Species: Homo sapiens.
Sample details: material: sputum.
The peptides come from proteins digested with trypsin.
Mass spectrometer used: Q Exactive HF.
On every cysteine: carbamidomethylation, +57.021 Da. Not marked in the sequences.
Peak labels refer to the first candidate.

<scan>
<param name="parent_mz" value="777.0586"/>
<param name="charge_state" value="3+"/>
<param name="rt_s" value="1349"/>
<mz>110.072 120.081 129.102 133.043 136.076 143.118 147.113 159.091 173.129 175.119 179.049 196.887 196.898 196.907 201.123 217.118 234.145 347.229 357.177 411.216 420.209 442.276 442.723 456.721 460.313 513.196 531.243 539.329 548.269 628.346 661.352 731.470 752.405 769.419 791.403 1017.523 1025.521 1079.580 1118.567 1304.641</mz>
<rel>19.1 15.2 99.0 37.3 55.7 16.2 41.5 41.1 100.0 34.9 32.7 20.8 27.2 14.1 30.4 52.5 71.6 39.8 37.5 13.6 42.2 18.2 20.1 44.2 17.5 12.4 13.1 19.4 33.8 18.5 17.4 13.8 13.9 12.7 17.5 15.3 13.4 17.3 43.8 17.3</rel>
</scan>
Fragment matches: 147.113 is y1, 420.209 is y4, 548.269 is y5, 661.352 is y6, 1017.523 is y9, 1118.567 is y10, 1304.641 is y11, 752.405 is b7, 456.721 is b8^2+, 1025.521 is b9, 129.102 is y1-H2O, 531.243 is y5-NH3, 357.177 is int(DQL), 110.072 is immonium H, 133.043 is immonium C(cam), 159.091 is immonium W
Best hit: KLQSGTHCLWTDQLLQGSEK (0.90)
Modified residues: only the fixed ones
Precursor error: +0.3 ppm
Cleavages seen: 9 of 19
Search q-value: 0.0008
Protein match: Metalloproteinase inhibitor 1 (TIMP1, P01033)
Protein's organism: Homo sapiens
Precursor neutral mass: 2328.154 Da
Peptide ends: one end was not made by the enzyme
Residues whose order the peaks leave open: K1-H7, D12-L14, G17-E19